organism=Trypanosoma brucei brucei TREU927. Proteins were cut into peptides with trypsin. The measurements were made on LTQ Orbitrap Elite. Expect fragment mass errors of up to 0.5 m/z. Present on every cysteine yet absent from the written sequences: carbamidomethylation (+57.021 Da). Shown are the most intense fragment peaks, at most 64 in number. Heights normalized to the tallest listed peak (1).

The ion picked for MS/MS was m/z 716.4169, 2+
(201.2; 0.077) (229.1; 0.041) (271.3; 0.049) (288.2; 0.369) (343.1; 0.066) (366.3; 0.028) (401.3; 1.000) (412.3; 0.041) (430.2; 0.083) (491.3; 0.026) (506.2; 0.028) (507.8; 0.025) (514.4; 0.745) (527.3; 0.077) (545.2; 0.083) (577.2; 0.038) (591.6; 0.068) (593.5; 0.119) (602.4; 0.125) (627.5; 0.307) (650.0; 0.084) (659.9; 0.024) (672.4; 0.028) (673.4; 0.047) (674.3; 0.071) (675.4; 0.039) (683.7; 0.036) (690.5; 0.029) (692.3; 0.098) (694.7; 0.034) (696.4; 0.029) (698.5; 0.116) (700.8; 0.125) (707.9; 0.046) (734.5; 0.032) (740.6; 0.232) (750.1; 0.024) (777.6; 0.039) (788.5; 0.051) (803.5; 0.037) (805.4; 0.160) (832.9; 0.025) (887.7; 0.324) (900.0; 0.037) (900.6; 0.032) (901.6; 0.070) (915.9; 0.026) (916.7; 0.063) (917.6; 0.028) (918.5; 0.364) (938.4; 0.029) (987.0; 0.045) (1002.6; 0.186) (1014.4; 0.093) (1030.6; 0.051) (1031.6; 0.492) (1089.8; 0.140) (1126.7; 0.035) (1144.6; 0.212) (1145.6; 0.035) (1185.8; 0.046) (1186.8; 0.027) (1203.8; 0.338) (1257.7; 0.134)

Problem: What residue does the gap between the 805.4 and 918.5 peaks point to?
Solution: That is a gap of 113.1, so it matches leucine or isoleucine (L/I) (residue mass 113.1).

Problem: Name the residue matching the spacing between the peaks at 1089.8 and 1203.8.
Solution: The residue matching the gap of 114.0 is asparagine (N), residue mass 114.0.

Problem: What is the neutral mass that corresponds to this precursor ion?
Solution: From (m/z − 1.00728) × 2 we get 1430.819 Da.

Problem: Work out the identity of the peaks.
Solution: y2 +LR 288.2 | y3 +L 401.3 | y4 +I 514.4 | y5 +L 627.5 | y6 +L 740.6 | y7 +F 887.7 | y8 +D 1002.6 | y9 +S 1089.8 | y10 +N 1203.8 | y10++ 602.4 | b2 +DI 229.1 | b3 +N 343.1 | b4 +S 430.2 | b5 +D 545.2 | b6 +F 692.3 | b7 +L 805.4 | b8 +L 918.5 | b9 +I 1031.6 | b10 +L 1144.6 | b11 +L 1257.7 | y2-NH3 271.3 | y10-H2O 1185.8 | y10-H2O++ 593.5 | y11-H2O++ 650.0 | b4-H2O 412.3 | b5-H2O 527.3 | b6-H2O 674.3 | b7-NH3 788.5 | b8-H2O 900.6 | b8-NH3 901.6 | b9-NH3 1014.4 | b10-H2O 1126.7 | a2 201.2 | b10 isotope 1145.6

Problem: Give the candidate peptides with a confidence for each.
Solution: DINSDFLLILLR
Confidence: confident, 99%

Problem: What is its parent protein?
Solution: RNA editing associated helicase 2 (REH2, Q581T1), residues 1466 to 1477.